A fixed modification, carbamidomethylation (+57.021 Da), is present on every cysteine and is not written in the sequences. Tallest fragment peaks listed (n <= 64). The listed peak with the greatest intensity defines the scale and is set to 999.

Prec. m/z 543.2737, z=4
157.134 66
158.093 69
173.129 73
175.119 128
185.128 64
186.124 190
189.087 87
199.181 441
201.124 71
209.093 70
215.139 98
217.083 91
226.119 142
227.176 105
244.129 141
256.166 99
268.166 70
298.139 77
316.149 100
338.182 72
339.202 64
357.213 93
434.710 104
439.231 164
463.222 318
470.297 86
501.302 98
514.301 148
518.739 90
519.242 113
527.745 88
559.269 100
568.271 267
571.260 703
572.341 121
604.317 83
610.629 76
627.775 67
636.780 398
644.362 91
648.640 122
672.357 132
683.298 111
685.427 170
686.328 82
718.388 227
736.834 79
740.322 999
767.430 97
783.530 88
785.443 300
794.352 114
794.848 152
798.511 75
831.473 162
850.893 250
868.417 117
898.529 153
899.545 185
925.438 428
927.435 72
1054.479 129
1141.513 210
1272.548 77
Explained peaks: 158.093 (y1-NH3), 173.129 (internal-SL-CO), 175.119 (y1), 186.124 (internal-GK), 189.087 (internal-SE-CO), 199.181 (a2), 201.124 (internal-SL), 217.083 (internal-SE), 227.176 (b2), 244.129 (internal-DK), 298.139 (internal-LDS-H2O), 316.149 (internal-LDS), 338.182 (y2), 357.213 (internal-IDK), 434.710 (y7 2+), 439.231 (y3), 463.222 (y8 2+), 470.297 (b4), 518.739 (y9-H2O 2+), 519.242 (y9-H2O 2+ iso1), 527.745 (y9 2+), 568.271 (y4), 571.260 (y10 2+), 627.775 (y11-H2O 2+), 636.780 (y11 2+), 648.640 (y17 3+), 683.298 (y5), 686.328 (y18 3+), 736.834 (y13 2+), 740.322 (y6), 767.430 (b7-H2O), 785.443 (b7), 794.352 (y14 2+), 794.848 (y14 2+ iso1), 850.893 (y15 2+), 868.417 (y7), 898.529 (b8), 925.438 (y8), 1054.479 (y9), 1141.513 (y10), 1272.548 (y11)
Suggested sequence: LIDKLDSLMSEGKGDETYR
Confidence: 99%
PTMs: none
Theoretical neutral mass: 2169.0623 Da
Mass error: +1.5 ppm
Protein: Dedicator of cytokinesis protein 4 (DOCK4, Q8N1I0)
Residues: 1110-1128
Species: Homo sapiens
Order taken from the database: D3-K4

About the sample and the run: The sample comes from Homo sapiens. Affinity purification–mass spectrometry of EGFR was used to profile the phosphorylation, ubiquitination and interactome of wild-type and endocytosis-defective EGFR variants. Cells expressing each variant were left untreated or stimulated with EGF (at 37 °C or 4 °C) or the stress agent anisomycin, in triplicate, with parental cells as an immunoprecipitation background control. Sample details: material: cells; genotype: EGFR T1041A; extract: EGFR immunoprecipitate; method: AP-MS, Q Exactive. Digestion enzyme: trypsin. Fragmentation mode: HCD.